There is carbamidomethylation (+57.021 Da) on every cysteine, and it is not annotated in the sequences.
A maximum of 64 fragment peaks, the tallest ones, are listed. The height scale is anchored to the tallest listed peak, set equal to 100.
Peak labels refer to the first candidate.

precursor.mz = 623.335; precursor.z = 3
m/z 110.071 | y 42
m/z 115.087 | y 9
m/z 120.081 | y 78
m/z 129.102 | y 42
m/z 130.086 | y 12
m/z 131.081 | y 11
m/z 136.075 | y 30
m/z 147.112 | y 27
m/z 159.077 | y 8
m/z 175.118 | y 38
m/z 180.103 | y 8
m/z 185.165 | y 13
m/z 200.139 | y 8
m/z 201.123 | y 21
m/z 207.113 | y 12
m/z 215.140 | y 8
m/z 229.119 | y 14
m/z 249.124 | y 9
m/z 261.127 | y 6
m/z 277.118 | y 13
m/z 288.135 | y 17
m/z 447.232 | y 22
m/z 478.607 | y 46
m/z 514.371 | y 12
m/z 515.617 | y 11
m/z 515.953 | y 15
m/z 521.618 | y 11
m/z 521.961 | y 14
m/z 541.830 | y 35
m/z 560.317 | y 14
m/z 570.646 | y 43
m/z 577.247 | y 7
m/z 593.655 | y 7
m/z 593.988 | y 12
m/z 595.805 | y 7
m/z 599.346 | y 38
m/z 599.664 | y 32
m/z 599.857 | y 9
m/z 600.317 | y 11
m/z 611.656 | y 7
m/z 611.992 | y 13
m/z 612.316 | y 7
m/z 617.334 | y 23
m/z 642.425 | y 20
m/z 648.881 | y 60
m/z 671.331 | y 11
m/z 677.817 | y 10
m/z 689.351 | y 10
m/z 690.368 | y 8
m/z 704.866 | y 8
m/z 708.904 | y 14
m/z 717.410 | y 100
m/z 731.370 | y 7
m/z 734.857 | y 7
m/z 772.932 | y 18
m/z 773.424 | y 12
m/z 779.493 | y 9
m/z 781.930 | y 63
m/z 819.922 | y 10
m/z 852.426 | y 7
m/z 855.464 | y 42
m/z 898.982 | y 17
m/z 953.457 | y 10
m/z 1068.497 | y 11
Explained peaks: immonium H at 110.071, immonium F at 120.081, a2 at 131.081, b2 at 159.077, y1 at 175.118, FE-CO internal at 249.124, FE internal at 277.118, b3-H2O at 288.135, y4 at 514.371, y8++ at 541.830, y13+++ at 570.646, y9++ at 599.346, prec-H2O+++ at 617.334, y5 at 642.425, y10++ at 648.881, b11++ at 677.817, y11-NH3++ at 708.904, y11++ at 717.410, y12-H2O++ at 772.932, y12-NH3++ at 773.424, y6 at 779.493, y12++ at 781.930, y13++ at 855.464, y14++ at 898.982
Peptide: ASFEHVDRFHQLILR
ID confidence: high
Also possible: none
Molecular formula: C85H130N26O22
Backbone bonds with an ion: 11 of 14
Precursor neutral mass: 1866.983 Da

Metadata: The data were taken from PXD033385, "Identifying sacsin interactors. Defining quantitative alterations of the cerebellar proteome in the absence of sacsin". Species listed for the study: Homo sapiens and Mus musculus. Mouse cerebellum lysed in 8 M urea, in-solution trypsin digestion, label-free nLC-ESI-MS/MS on Orbitrap Exploris 480; sacsin immunoprecipitation eluates from differentiated SH-SY5Y cells analysed on Q Exactive HF. Sample conditions: strain: C57BL/6; material: cerebellum; genotype: wild type; extract: whole tissue lysate (8 M urea); method: Orbitrap Exploris 480. Enzyme: trypsin. Fragmentation = HCD.